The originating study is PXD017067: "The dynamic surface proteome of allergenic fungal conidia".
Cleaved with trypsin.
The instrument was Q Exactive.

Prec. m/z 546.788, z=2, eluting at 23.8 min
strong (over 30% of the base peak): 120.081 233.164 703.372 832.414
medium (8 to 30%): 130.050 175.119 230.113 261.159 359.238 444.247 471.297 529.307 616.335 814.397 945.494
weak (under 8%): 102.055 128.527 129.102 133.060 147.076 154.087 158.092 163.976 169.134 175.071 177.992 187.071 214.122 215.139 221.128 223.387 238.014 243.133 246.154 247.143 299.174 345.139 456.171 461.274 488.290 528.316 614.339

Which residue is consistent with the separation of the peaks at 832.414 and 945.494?
With a residue mass of 113.084, leucine or isoleucine (L/I) matches the gap of 113.080.

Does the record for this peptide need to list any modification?
No.

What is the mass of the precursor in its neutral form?
Taking the proton mass 1.00728 off the m/z and then multiplying by 2 gives 1091.561 Da.

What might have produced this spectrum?
FLESAGEIAR
Assignment confidence: confident

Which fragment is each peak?
120.081 [imm. F], 832.414 [y8], 233.164 [a2], 703.372 [y7], 261.159 [b2], 175.119 [y1], 359.238 [y3], 945.494 [y9], 814.397 [y8-H2O], 616.335 [y6], 187.071 [internal-GE], 243.133 [internal-LE], 246.154 [y2], 158.092 [y1-NH3], 345.139 [internal-ESAG], 102.055 [imm. E], 215.139 [internal-LE-CO]

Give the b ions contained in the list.
b2.